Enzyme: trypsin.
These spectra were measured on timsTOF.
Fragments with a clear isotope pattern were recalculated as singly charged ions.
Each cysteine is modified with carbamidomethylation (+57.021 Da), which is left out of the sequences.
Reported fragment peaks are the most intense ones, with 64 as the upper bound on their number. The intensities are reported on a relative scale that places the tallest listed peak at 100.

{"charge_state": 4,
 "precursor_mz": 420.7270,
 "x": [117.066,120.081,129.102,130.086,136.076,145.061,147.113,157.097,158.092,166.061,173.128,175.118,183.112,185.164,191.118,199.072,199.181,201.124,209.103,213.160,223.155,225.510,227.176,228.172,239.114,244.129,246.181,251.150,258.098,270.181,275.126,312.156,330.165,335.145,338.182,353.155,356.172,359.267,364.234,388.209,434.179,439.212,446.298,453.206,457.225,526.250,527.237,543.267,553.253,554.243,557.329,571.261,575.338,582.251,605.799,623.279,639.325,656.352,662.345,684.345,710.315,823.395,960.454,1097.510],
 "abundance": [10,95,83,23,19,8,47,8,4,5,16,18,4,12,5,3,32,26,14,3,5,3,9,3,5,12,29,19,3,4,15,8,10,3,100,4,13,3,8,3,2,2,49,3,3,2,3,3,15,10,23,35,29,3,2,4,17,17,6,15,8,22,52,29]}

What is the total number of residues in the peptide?
It contains 14 residues.

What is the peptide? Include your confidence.
SGVLIIHHLQEDYR [99%]

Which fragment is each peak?
- a2, 117.066
- immonium Y, 136.076
- b2, 145.061
- y1-NH3, 158.092
- y1, 175.118
- b3, 244.129
- internal-GVL, 270.181
- y2, 338.182
- internal-IIH, 364.234
- internal-IHH, 388.209
- y3, 453.206
- y4, 582.251
- y9 2+, 605.799
- y10 2+, 662.345
- y5, 710.315
- y6, 823.395
- y7, 960.454
- y8, 1097.510

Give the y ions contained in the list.
y1, y2, y3, y4, y5, y6, y7, y8, y9 and y10.

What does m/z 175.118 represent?
m/z 175.118 represents y1, namely the last residue (R), charge 1+.

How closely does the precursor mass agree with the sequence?
Theoretical m/z = 420.7271, thus error = -0.1 ppm.